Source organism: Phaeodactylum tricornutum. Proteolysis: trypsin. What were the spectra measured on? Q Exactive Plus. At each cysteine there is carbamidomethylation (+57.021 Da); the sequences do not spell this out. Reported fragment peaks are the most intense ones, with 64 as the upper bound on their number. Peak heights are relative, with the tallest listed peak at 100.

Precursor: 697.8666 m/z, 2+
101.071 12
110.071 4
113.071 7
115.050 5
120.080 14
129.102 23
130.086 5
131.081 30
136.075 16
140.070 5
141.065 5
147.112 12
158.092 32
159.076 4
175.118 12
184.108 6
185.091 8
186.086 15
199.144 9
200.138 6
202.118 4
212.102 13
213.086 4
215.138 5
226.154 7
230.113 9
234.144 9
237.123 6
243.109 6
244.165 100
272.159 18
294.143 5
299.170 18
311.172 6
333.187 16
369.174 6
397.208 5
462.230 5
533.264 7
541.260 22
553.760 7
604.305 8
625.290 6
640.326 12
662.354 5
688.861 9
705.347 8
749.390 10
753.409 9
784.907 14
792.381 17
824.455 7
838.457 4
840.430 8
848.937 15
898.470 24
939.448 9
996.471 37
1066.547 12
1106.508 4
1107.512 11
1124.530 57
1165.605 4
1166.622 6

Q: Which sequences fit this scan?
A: QTVGGQALVGSYSK - 99%

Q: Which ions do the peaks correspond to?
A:
m/z 101.07: a(1)
m/z 129.10: y(1)-H2O
m/z 130.09: y(1)-NH3
m/z 136.08: immonium Y
m/z 147.11: y(1)
m/z 202.12: a(2)
m/z 212.10: b(2)-H2O
m/z 213.09: b(2)-NH3
m/z 230.11: b(2)
m/z 234.14: y(2)
m/z 243.11: int GGQ
m/z 311.17: b(3)-H2O
m/z 369.17: b(4)-NH3
m/z 397.21: y(3)
m/z 541.26: y(5)
m/z 625.29: b(7)-NH3
m/z 640.33: y(6)
m/z 688.86: prec-H2O^2
m/z 753.41: y(7)
m/z 824.46: y(8)
m/z 1066.55: y(11)
m/z 1165.61: y(12)

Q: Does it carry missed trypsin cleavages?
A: Missed sites: 0.

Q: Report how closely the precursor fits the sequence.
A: The deviation from the calculated m/z of 697.8673 is -1.1 ppm.

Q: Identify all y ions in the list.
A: y1, y2, y3, y5, y6, y7, y8, y11 and y12.